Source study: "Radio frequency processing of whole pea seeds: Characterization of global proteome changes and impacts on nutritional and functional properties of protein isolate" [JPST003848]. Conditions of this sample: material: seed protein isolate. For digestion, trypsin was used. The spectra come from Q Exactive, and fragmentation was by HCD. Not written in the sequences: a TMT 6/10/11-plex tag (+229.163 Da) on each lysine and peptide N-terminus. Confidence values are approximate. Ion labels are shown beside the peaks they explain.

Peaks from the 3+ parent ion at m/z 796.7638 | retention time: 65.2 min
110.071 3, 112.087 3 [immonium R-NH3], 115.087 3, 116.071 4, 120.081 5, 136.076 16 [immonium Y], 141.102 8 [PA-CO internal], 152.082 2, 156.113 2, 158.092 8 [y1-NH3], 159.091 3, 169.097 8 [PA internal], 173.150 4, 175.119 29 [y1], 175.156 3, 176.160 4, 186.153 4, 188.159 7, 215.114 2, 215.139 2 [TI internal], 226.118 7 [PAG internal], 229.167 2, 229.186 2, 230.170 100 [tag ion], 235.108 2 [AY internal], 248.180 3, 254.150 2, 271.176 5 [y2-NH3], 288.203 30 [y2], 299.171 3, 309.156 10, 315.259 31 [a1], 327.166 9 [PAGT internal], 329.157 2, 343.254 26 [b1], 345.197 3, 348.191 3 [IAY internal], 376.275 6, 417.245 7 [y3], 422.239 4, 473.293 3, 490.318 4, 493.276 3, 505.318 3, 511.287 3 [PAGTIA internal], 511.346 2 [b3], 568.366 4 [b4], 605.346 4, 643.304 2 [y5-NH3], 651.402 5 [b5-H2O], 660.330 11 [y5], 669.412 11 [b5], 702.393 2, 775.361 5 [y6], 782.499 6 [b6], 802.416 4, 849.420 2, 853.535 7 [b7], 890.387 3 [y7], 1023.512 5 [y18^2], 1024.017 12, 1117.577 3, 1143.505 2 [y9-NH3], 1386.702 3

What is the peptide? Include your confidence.
LPAGTIAYLVNRDDNEELR
Estimated probability: 0.99

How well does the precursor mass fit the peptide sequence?
The error is +2.0 ppm, given a calculated m/z of 796.7622.